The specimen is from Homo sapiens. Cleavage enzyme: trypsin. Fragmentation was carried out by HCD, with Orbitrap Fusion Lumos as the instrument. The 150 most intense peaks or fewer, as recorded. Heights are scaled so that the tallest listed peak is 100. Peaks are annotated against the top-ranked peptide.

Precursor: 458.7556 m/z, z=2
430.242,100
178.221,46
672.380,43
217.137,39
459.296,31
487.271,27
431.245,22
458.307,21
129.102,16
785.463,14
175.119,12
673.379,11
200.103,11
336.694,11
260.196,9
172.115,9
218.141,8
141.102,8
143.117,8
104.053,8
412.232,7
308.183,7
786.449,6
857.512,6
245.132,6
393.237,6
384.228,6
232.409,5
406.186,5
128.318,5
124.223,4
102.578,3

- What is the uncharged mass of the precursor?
  The m/z less the proton mass (1.00728), all multiplied by 2, is 915.497 Da.

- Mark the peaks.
  104.053 imm(M) | 175.119 y_1 | 217.137 a_2 | 218.141 a_2+i | 245.132 b_2 | 336.694 y_5^2 | 384.228 y_6-H2O^2 | 393.237 y_6^2 | 412.232 y_4-H2O | 430.242 y_4 | 431.245 y_4+i | 487.271 b_3 | 672.380 y_5 | 673.379 y_5+i | 785.463 y_6

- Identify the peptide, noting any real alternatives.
  MLK[GG]PTGR [firm, 98%]

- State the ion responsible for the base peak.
  m/z 430.242 is labelled y_4, which refers to the last 4 residues (PTGR), charge 1+.